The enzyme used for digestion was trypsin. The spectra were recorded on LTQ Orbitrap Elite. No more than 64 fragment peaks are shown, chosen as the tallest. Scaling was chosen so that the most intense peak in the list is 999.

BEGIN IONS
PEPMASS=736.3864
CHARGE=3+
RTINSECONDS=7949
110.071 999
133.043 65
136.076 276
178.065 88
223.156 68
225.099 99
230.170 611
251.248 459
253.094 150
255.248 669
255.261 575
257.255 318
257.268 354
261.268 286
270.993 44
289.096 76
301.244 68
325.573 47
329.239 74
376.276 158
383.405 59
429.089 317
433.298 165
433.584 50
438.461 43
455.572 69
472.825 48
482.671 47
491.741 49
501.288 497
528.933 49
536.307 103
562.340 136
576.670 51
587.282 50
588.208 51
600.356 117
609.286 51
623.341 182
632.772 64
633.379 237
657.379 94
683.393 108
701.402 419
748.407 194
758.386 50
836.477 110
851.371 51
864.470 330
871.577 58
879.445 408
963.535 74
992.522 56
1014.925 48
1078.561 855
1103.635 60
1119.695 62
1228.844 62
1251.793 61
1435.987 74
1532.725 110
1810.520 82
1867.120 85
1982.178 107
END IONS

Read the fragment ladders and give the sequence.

Precursor m/z 736.3864 at 3+ works out to 2206.137 Da neutral mass.

The y ladder begins at 19.018 (water plus a proton) and is read from the C-terminus:
y1 376.276: +357.258 = K(+229.16)
y2 433.298: +57.022 = G
y3 562.340: +129.042 = E
y4 633.379: +71.039 = A
y5 748.407: +115.028 = D
y6 879.445: +131.038 = M
y7 992.522: +113.077 = L/I
The whole peptide (MH+) lies 1214.62 above the last y ion, matching residues not identified by this step

The b ions, taken from the N-terminus, build up from a proton (1.007):
b1 329.239: +328.232 = V with the terminal +229.16
b3 501.288: +172.049 = tentatively D + G, order unknown
b4 600.356: +99.068 = V
b5 701.402: +101.046 = T
b6 864.470: +163.068 = Y
b7 963.535: +99.065 = V
b8 1078.561: +115.026 = D

Between the cleavages of b 1078.561 and y 992.522, by the precursor mass: 137.07 = H

Partial sequence: (+229.16)-V<gap 172.049>VTYVDHLMDAEGK(+229.16). Each L may be isoleucine.

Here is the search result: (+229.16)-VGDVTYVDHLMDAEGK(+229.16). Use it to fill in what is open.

172.049: GD, 172.048 by calculation
The whole peptide comes to 2206.135 Da, against 2206.137 measured.

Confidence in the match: confident
Peak labels: 376.276 = y1, 433.298 = y2, 562.340 = y3, 633.379 = y4, 748.407 = y5, 879.445 = y6, 992.522 = y7, 329.239 = b1, 501.288 = b3, 600.356 = b4, 701.402 = b5, 864.470 = b6, 963.535 = b7, 1078.561 = b8, 683.393 = b5-H2O, 301.244 = a1, 836.477 = a6, 225.099 = int. DH-CO, 253.094 = int. DH, 110.071 = H immonium, 136.076 = Y immonium, 230.170 = whole tag